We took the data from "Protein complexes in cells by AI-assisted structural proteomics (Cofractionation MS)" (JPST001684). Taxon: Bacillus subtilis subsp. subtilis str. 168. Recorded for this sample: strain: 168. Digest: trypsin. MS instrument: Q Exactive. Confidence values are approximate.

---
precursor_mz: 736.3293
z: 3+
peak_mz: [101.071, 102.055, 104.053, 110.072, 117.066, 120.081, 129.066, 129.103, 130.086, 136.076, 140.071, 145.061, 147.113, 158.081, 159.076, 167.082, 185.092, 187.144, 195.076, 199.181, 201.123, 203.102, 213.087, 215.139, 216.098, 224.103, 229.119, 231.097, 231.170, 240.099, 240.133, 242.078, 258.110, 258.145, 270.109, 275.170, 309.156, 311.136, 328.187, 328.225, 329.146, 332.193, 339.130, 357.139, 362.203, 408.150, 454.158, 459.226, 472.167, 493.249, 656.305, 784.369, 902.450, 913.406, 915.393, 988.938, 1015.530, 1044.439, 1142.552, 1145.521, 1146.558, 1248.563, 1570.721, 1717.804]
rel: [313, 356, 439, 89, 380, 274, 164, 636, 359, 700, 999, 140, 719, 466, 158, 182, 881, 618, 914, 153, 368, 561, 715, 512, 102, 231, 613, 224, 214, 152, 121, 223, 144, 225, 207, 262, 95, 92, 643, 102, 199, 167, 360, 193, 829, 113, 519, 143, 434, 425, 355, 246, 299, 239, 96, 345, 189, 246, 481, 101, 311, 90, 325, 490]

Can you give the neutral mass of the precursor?
By the relation M = (m/z − 1.00728) × 3, M is 2205.966 Da.

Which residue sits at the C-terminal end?
Lysine, symbol K.

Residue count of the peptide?
It has 18 residues.

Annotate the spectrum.
immonium Q = 101.071, a1 = 102.055, immonium M = 104.053, internal-GS-CO = 117.066, immonium F = 120.081, y1-H2O = 129.103, y1-NH3 = 130.086, immonium Y = 136.076, internal-GS = 145.061, y1 = 147.113, internal-TG = 159.076, a2 = 203.102, b2-H2O = 213.087, internal-SQ = 216.098, b2 = 231.097, y2-NH3 = 258.145, b3-H2O = 270.109, y2 = 275.170, b4-H2O = 357.139, y3 = 362.203, b5-H2O = 472.167, y4 = 493.249, y5 = 656.305, y6 = 784.369, y7 = 913.406, y16++ = 988.938, y8 = 1044.439, b10-H2O = 1145.521, y12 = 1570.721, y13 = 1717.804

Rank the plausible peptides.
ETGSDFIREQMEQYMSQK
Conf.: high, 99%